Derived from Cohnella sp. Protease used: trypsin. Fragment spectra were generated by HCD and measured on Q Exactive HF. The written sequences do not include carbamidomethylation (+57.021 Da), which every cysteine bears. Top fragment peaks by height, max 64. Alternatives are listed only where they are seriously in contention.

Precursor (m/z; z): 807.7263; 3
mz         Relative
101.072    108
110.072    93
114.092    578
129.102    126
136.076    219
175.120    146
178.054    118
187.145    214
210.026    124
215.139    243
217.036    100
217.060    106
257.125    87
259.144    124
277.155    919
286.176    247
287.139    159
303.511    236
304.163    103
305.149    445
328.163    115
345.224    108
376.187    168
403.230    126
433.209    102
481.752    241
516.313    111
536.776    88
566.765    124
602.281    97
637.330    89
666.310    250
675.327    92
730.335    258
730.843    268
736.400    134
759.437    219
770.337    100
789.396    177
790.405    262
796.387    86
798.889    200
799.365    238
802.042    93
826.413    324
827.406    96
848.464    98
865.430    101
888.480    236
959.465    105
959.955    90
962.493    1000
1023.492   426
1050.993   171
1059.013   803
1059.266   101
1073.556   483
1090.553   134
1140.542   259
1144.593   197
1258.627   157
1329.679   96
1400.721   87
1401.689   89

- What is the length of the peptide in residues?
  Residues: 21.

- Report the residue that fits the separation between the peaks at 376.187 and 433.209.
  Between the peaks lies a gap of 57.022, matching glycine (G), for which the residue mass is 57.021.

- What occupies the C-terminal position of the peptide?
  Glycine, written G.

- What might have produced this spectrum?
  1. [Acetyl]-VYAGAEHPHQAQQPEVYELRG (high)

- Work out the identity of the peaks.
  101.072 -> imm(Q), 110.072 -> imm(H), 114.092 -> a1, 136.076 -> imm(Y), 257.125 -> int(QQ), 277.155 -> a2, 287.139 -> b2-18, 305.149 -> b2, 328.163 -> int(QAQ), 345.224 -> y3, 376.187 -> b3, 433.209 -> b4, 481.752 -> y8^2, 536.776 -> y9-18^2, 566.765 -> b10^2, 602.281 -> b11^2, 637.330 -> y5, 666.310 -> b12^2, 730.335 -> b13^2, 730.843 -> b13^2 iso1, 736.400 -> y6, 802.042 -> precursor-17^3, 826.413 -> y14^2, 959.465 -> y16^2, 962.493 -> y8, 1023.492 -> y18^2, 1059.013 -> y19^2, 1090.553 -> y9, 1140.542 -> y20^2

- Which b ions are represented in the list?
  b2, b3, b4, b10, b11, b12 and b13.